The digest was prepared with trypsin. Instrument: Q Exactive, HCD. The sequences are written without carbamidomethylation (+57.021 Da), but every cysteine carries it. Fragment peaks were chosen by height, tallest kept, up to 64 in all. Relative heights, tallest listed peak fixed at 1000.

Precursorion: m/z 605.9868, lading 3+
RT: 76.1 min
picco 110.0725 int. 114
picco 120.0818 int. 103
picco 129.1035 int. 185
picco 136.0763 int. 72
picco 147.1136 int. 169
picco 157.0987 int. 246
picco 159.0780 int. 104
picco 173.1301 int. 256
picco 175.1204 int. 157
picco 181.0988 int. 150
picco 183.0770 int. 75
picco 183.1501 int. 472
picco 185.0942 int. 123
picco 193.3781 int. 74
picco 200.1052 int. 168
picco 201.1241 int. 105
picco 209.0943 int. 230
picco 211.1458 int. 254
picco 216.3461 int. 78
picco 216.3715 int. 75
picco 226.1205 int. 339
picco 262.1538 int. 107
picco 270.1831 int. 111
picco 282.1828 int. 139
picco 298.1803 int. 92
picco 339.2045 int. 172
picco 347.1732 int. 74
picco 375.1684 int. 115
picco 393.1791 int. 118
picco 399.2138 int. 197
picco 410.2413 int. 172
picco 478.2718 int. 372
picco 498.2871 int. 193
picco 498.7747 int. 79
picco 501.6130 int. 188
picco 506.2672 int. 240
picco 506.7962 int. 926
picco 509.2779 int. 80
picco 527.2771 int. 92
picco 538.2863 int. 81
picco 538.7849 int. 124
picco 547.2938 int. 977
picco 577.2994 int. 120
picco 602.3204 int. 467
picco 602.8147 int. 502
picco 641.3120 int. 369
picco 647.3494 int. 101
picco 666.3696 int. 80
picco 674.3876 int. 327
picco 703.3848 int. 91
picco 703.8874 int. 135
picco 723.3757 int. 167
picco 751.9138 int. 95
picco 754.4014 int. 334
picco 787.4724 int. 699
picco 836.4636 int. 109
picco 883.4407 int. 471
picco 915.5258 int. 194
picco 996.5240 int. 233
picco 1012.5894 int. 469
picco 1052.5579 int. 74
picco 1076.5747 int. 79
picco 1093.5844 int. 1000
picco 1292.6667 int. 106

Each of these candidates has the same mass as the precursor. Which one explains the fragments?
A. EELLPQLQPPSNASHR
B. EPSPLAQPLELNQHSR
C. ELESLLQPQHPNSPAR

B: EPSPLAQPLELNQHSR.

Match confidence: 0.99
Assignments: 110.0725 immonium H, 157.0987 int(PS-CO), 175.1204 y1, 183.1501 int(PL-CO), 185.0942 int(PS), 200.1052 y3 2+, 209.0943 b2-H2O, 211.1458 int(PL), 226.1205 int(QP), 262.1538 y2, 282.1828 int(PLA), 298.1803 int(SPL), 339.2045 int(QPL), 393.1791 b4-H2O, 399.2138 y3, 410.2413 int(PLAQ), 498.7747 y8 2+, 501.6130 y13 3+, 506.2672 b5-H2O, 527.2771 y4, 538.2863 y9-H2O 2+, 538.7849 y9-NH3 2+, 547.2938 y9 2+, 577.2994 b6-H2O, 602.3204 y10-H2O 2+, 602.8147 y10-NH3 2+, 641.3120 y5, 703.3848 y12 2+, 703.8874 y12 2+ isotope, 723.3757 b7, 751.9138 y13 2+, 754.4014 y6, 883.4407 y7, 996.5240 y8, 1076.5747 y9-NH3, 1093.5844 y9, 1292.6667 y11